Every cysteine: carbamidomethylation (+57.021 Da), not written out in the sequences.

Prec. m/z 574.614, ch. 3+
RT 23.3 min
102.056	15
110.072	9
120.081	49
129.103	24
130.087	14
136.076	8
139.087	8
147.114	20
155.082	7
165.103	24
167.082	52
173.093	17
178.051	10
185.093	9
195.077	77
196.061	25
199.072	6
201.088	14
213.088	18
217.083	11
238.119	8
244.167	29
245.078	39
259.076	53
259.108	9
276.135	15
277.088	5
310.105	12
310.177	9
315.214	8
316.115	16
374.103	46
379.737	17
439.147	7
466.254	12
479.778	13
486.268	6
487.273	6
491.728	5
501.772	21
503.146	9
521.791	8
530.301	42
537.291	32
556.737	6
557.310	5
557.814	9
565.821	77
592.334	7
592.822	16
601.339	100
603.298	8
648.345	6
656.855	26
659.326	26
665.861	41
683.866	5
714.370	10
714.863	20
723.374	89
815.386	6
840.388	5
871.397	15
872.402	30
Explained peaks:
y1+	147.114
y5++	315.214
y6++	379.737
y8++	479.778
y9++	530.301
y10++	565.821
y11++	601.339
y12++	665.861
y13++	723.374
b2+	277.088
y1-H2O+	129.103
y1-NH3+	130.087
y9-NH3++	521.791
y10-NH3++	557.310
y11-H2O++	592.334
y11-NH3++	592.822
y12-H2O++	656.855
y13-H2O++	714.370
y13-NH3++	714.863
b2-CH4SO+	213.088
b2-H2O+	259.076
b3-H2O+	374.103
b4-H2O+	503.146
a1+	102.056
int AT-H2O	155.082
int AT	173.093
int EA	201.088
int DE-CO	217.083
int DE	245.078
int DEA	316.115
Interpretation: EM[+15.9949]DEAATAEERGRLK [confident]
Mods: oxidation on M2
Explained intensity: 58%
Bond coverage: 9 of 14
Taxon: Homo sapiens

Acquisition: Sampled organism(s): Homo sapiens. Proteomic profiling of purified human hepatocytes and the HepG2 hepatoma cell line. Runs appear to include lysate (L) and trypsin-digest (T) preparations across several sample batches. Sample details: method: Q Exactive, LC-MS/MS. The enzyme used for digestion was trypsin. Precursor fragmentation: HCD.